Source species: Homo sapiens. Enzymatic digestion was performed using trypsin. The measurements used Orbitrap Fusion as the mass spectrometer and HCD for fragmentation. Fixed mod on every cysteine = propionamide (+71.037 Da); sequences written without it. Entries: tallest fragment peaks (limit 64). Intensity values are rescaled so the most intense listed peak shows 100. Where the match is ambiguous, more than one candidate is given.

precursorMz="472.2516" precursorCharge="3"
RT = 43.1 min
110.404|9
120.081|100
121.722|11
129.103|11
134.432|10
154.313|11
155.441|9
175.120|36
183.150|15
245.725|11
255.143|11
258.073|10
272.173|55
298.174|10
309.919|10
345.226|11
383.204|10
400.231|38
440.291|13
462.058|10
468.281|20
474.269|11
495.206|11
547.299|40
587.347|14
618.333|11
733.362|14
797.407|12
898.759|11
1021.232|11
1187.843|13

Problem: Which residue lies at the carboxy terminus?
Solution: Arginine [R].

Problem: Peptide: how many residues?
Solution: 13 amino acid residues.

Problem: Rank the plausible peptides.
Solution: SPLGLVDDAFQPR, probability 99%

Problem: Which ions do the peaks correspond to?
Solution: y1 175.120, y2 272.173, y3 400.231, y4 547.299, y5 618.333, y6 733.362, b3 298.174, b5 468.281, b8 797.407, y2-NH3 255.143, y3-NH3 383.204, a5 440.291, F immonium 120.081

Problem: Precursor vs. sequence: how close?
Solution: The error is +5.5 ppm relative to the theoretical m/z of 472.2490.